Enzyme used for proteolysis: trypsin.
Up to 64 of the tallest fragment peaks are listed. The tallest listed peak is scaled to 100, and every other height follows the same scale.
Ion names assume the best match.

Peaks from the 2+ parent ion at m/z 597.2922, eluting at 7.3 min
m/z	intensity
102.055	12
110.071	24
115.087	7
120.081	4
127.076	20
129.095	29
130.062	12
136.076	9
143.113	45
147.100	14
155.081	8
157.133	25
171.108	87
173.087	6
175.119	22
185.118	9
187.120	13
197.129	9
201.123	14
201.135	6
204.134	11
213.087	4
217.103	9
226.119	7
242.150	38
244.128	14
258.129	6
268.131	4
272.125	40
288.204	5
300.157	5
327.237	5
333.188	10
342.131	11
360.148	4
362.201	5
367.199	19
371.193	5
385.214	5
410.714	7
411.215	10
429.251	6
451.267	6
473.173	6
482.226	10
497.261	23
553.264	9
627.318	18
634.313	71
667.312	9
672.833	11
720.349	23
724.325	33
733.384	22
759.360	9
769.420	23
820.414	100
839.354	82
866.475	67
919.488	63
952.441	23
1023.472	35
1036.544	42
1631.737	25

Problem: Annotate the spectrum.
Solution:
- 204.134: y_2 +GK
- 367.199: y_3 +Y
- 482.226: y_4 +D
- 553.264: y_5 +A
- 667.312: y_6 +N
- 724.325: y_7 +G
- 839.354: y_8 +D
- 952.441: y_9 +I
- 1023.472: y_10 +A
- 242.150: b_3 +VAA
- 300.157: int(AID)
- 371.193: int(AAID)
- 136.076: Imm-Y

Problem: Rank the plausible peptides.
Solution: VAAIDGNADYGK (very high, 99%)

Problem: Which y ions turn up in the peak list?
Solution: y2, y3, y4, y5, y6, y7, y8, y9 and y10.

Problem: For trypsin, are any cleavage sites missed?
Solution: Zero missed sites.

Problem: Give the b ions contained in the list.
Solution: b3.